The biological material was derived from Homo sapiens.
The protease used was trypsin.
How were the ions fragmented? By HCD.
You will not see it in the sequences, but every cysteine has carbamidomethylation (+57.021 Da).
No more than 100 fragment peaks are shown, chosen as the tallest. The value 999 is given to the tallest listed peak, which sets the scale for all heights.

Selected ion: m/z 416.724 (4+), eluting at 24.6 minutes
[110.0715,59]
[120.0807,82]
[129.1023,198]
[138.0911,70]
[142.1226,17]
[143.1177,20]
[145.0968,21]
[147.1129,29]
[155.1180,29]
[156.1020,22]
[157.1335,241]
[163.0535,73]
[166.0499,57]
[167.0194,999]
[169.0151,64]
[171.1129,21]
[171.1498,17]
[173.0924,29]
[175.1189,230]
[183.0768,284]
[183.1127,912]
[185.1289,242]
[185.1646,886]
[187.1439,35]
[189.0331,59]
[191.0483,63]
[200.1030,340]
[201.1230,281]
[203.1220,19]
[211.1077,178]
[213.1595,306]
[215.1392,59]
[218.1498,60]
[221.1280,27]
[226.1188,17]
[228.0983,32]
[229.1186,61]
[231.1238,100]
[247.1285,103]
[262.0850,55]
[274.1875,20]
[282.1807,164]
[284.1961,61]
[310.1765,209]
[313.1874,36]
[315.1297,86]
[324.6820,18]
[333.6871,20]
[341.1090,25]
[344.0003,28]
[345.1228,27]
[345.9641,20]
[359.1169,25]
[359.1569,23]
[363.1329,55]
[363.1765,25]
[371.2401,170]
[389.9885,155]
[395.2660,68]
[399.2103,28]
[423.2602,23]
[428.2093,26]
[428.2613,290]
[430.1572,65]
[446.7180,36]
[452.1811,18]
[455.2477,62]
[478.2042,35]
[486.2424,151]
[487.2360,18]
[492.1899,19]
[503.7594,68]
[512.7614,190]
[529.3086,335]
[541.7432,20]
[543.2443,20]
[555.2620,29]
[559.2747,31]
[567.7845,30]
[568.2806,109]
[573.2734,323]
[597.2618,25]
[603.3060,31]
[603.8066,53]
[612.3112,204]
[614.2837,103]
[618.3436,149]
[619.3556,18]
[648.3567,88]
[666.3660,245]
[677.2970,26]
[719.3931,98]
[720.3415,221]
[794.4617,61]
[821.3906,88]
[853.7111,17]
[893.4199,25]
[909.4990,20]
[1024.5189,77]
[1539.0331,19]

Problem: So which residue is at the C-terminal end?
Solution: Arginine, symbol R.

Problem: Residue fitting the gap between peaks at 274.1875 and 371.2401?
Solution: The step is 97.0526; proline (P) has residue mass 97.0528 and matches it.

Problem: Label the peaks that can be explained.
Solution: 175.1189 -> y(1), 274.1875 -> y(2), 371.2401 -> y(3), 428.2613 -> y(4), 529.3086 -> y(5), 666.3660 -> y(6), 333.6871 -> y(6)++, 794.4617 -> y(7), 455.2477 -> y(8)++, 1024.5189 -> y(9), 512.7614 -> y(9)++, 612.3112 -> y(11)++, 229.1186 -> b(2), 648.3567 -> y(6)-H2O, 324.6820 -> y(6)-H2O++, 503.7594 -> y(9)-H2O++, 567.7845 -> y(10)-H2O++, 603.3060 -> y(11)-H2O++, 211.1077 -> b(2)-H2O, 310.1765 -> b(3)-H2O, 423.2602 -> b(4)-H2O, 201.1230 -> a(2), 284.1961 -> int VIA, 313.1874 -> int IAQ, 315.1297 -> int AQN(deam), 359.1169 -> int QN(deam)D, 359.1569 -> int N(deam)DK, 430.1572 -> int AQN(deam)D, 110.0715 -> immonium H

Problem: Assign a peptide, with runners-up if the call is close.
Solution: EVVIAQN(deam)DKHTGPVR (99%)

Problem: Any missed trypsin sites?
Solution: The peptide has 1, after K9.